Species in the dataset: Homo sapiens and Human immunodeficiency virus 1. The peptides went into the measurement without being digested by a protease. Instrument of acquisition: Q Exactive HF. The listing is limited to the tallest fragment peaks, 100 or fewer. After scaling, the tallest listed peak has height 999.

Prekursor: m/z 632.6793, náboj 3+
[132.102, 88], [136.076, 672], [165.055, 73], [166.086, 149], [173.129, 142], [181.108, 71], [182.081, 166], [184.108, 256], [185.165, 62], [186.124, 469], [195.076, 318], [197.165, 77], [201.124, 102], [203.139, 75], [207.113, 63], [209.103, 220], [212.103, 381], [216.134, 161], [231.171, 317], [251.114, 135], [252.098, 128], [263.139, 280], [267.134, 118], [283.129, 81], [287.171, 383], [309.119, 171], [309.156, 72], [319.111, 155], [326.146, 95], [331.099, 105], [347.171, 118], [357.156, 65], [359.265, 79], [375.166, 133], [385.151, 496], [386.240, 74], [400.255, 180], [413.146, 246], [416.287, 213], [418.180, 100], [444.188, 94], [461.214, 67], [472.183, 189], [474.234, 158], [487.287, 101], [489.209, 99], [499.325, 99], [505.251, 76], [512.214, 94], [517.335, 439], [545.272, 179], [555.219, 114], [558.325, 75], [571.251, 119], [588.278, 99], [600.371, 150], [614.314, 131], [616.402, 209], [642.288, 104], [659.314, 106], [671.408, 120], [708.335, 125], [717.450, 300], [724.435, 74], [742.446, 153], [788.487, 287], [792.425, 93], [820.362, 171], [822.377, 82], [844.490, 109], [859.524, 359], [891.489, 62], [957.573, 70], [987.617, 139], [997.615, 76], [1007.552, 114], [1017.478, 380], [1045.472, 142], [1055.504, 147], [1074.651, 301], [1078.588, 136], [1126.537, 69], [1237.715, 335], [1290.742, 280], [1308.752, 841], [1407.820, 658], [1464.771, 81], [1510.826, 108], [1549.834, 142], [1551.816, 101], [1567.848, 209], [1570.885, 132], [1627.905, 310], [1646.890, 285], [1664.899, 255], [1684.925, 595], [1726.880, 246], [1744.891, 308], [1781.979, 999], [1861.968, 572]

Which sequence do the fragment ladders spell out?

The precursor's neutral mass is 1895.016 Da, given m/z 632.6793 and charge 3+.

y ions read from the C-terminal end; the starting point is water plus a proton (19.018):
y2 231.171: +212.153 = perhaps L/I + V (order unknown)
y3 359.265: +128.094 = K
y4 416.287: +57.022 = G
y5 517.335: +101.048 = T
y6 616.402: +99.067 = V
y7 717.450: +101.048 = T
y8 788.487: +71.037 = A
y9 859.524: +71.037 = A
y10 987.617: +128.093 = K
y11 1074.651: +87.034 = S
y12 1237.715: +163.064 = Y
y13 1308.752: +71.037 = A
y14 1407.820: +99.068 = V
y15 1570.885: +163.065 = Y
y16 1627.905: +57.020 = G
y17 1684.925: +57.020 = G
y18 1781.979: +97.054 = P
Whole peptide (MH+) minus the last y ion: 114.04 = N

Reading the b ions from the N-terminus, with a proton (1.007) as the start:
b2 212.103: +211.096 = perhaps N + P (order unknown)
b? 326.146: +114.043 = possibly N, or G + G
b? 489.209: +163.063 = Y
b? 588.278: +99.069 = V
b? 659.314: +71.036 = A
b? 822.377: +163.063 = Y

The steps fix NPGGYVAYSKAATVTGK[212.153], where a mass stands for residues that they leave open.

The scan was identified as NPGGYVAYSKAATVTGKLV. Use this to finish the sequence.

212.153: LV, 212.152 by calculation
Peptide mass: 1895.015 Da (calculated).

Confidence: 99%
Explained peaks: 1781.979 is y18; 1308.752 is y13; 136.076 is Y immonium; 1407.820 is y14; 1684.925 is y17; 186.124 is int(GK); 517.335 is y5; 287.171 is int(SKA); 212.103 is b2; 859.524 is y9; 1237.715 is y12; 195.076 is b2-NH3; 231.171 is y2; 1627.905 is y16; 1074.651 is y11; 717.450 is y7; 788.487 is y8; 263.139 is int(YV); 1290.742 is y13-H2O; 184.108 is a2; 416.287 is y4; 616.402 is y6; 472.183 is b5-NH3; 400.255 is int(TGKL); 545.272 is int(PGGYVA); 309.119 is b4-NH3; 216.134 is int(SK); 474.234 is int(PGGYV); 173.129 is int(TV-CO); 987.617 is y10; 251.114 is b3-H2O; 375.166 is int(PGGY); 1570.885 is y15; 252.098 is b3-NH3; 571.251 is b6-NH3; 659.314 is b7; 642.288 is b7-NH3; 201.124 is int(TV); 588.278 is b6; 499.325 is y5-H2O; 489.209 is b5; 326.146 is b4; 822.377 is b8; 359.265 is y3; 386.240 is int(VTGK); 461.214 is a5; 891.489 is y18^2